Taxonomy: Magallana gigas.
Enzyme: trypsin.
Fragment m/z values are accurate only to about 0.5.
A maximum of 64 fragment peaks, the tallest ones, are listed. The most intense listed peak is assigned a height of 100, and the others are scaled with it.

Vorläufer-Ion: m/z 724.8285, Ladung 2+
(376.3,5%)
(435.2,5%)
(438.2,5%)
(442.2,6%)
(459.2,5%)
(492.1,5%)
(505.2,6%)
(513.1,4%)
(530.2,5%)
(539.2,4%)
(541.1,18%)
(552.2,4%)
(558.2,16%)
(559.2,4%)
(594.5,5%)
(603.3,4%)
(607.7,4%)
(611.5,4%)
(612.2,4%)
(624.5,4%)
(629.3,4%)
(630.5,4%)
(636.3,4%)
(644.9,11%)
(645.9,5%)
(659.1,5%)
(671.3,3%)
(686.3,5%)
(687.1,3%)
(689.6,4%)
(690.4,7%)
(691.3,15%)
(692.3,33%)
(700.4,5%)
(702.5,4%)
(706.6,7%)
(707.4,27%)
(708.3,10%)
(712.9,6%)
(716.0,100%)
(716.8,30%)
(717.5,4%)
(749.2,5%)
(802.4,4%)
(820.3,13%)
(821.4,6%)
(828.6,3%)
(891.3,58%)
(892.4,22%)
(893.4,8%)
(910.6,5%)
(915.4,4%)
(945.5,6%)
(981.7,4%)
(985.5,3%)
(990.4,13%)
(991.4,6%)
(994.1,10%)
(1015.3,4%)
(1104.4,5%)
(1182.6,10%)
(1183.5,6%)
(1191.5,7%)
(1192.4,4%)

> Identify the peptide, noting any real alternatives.
1. C[Carbamidomethyl]PSNVAEWESAAK (0.99)

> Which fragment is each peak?
505.2: y(5), 691.3: y(6), 820.3: y(7), 891.3: y(8), 990.4: y(9), 1104.4: y(10), 1191.5: y(11), 644.9: y(12)++, 459.2: b(4), 558.2: b(5), 629.3: b(6), 442.2: b(4)-NH3, 541.1: b(5)-NH3, 530.2: a(5), 716.0: p-H2O++, 716.8: p-NH3++, 559.2: b(5) 13C, 821.4: y(7) 13C, 892.4: y(8) 13C, 991.4: y(9) 13C, 1192.4: y(11) 13C

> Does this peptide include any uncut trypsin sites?
None present.

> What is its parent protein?
Uncharacterized protein (A0A8W8JEL4), residues 35 to 47 (shared; other genes: 1).

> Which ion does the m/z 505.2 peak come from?
m/z 505.2, ion y(5), the last 5 residues (ESAAK), charge 1+.

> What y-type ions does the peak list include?
y5, y6, y7, y8, y9, y10, y11 and y12.